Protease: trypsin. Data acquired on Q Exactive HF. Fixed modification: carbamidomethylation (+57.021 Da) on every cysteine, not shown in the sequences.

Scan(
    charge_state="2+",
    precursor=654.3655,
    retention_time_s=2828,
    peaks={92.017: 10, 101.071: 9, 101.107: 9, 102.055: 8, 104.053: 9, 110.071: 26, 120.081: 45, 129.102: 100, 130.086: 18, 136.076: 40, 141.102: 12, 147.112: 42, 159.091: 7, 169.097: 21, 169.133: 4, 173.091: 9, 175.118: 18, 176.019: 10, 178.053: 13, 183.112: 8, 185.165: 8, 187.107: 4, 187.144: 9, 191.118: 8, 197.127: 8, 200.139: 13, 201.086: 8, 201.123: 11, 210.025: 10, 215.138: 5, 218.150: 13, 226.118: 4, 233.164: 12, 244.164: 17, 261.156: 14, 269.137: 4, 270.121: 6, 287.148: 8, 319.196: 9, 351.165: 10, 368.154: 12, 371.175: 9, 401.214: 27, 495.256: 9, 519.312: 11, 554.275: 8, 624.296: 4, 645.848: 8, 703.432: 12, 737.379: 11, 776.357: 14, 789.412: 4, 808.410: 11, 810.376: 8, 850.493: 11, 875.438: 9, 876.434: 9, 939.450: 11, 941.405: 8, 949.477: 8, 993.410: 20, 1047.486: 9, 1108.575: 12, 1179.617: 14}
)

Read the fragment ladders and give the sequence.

Precursor neutral mass is 1306.716 Da (m/z 654.3655, charge state 2+).

y ladder as read from the C-terminus, with water plus a proton (19.018) as the base:
y1 147.112: +128.094 = K
y2 218.150: +71.038 = A
y3 319.196: +101.046 = T
y5 519.312: +200.116 = a gap, perhaps L/I + S, or T + V
y7 703.432: +184.120 = a gap, perhaps A + L/I
y8 850.493: +147.061 = F
y10 1108.575: +258.082 = a mass that would fit E + E
y11 1179.617: +71.042 = A
Delta mass, final y ion to intact peptide (MH+): 128.11 = K

Here is the b series, read from the N-terminus and starting from a proton (1.007):
b2 200.139: +199.132 = a gap, perhaps A + K
b? 789.412: +589.273 = a stretch of undetermined residues
b? 876.434: +87.022 = S

Given the precursor mass, the b ion at 876.434 and the y ion at 319.196 break bonds that are 113.10 apart: L/I

What the steps support is KA{258.082}F{184.120}SLTAK; they leave the rest open. Read L as L or I.

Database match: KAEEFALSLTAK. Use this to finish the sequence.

258.082: EE, 258.085 by calculation
184.120: AL, 184.121 by calculation
Total: 1306.713 Da calculated, 1306.716 Da from the precursor.

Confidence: 99%
Interpreted peaks: a1 = 101.107 | E immonium = 102.055 | F immonium = 120.081 | y1-H2O = 129.102 | y1-NH3 = 130.086 | y1 = 147.112 | b2-NH3 = 183.112 | b2 = 200.139 | y2-NH3 = 201.123 | y2 = 218.150 | y3 = 319.196 | y5 = 519.312 | precursor-NH3 2+ = 645.848 | y7 = 703.432 | b7 = 789.412 | y8 = 850.493 | b8 = 876.434 | y10 = 1108.575 | y11 = 1179.617